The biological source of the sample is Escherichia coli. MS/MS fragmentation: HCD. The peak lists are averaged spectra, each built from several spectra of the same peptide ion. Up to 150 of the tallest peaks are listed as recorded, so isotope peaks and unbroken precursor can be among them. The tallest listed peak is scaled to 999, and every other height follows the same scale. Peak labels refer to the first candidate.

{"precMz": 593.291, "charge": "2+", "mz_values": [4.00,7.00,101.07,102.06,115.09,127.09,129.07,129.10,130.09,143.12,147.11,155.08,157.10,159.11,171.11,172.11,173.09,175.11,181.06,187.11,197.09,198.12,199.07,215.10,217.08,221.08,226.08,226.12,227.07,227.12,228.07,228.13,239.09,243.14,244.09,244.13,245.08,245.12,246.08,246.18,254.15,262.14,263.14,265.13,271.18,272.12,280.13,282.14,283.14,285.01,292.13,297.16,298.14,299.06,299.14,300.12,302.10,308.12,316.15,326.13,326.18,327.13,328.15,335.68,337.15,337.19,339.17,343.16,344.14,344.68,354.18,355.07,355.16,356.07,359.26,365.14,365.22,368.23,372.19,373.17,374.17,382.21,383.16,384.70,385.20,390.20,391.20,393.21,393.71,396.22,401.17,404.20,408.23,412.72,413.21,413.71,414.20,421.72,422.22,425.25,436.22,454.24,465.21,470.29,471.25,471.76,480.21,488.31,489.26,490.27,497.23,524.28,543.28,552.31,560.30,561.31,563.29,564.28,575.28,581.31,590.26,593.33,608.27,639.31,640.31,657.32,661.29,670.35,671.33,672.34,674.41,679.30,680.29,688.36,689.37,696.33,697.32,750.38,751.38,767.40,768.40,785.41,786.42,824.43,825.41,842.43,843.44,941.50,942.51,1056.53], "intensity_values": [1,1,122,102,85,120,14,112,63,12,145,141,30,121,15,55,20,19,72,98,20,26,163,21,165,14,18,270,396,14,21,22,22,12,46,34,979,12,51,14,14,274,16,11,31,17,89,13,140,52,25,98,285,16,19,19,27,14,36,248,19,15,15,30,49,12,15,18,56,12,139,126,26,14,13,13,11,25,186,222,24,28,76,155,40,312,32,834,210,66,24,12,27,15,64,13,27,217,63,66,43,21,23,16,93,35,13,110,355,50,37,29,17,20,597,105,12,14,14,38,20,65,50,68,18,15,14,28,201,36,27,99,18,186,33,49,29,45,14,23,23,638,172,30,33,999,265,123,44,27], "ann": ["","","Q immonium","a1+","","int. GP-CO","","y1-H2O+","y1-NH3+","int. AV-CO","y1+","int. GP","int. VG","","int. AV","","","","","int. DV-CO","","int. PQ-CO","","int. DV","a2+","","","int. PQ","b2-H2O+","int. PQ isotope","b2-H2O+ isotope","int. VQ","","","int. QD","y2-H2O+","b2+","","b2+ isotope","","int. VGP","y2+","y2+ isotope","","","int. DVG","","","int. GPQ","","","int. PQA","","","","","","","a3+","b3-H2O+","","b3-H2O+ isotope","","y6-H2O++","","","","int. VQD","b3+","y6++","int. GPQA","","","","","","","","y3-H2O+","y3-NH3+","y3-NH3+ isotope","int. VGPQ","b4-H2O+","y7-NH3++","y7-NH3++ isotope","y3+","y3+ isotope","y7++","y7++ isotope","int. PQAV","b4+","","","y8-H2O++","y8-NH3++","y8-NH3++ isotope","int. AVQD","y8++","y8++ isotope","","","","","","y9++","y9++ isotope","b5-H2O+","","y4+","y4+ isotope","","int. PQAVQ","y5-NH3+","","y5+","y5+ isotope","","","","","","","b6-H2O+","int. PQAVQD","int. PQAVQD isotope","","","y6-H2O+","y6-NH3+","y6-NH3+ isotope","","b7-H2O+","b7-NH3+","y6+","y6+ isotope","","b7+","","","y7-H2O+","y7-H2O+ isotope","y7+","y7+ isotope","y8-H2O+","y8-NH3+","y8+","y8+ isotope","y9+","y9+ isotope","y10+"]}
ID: EDVGPQAVQDK (0.99)
Mods: none
Formula: C49H80N14O20
Theoretical neutral mass: 1184.5673 Da
Matched intensity: 83%
Protein: Glutaminase 1 (glsA1, P77454)
Organism: Escherichia coli
Residues the ladder does not order: none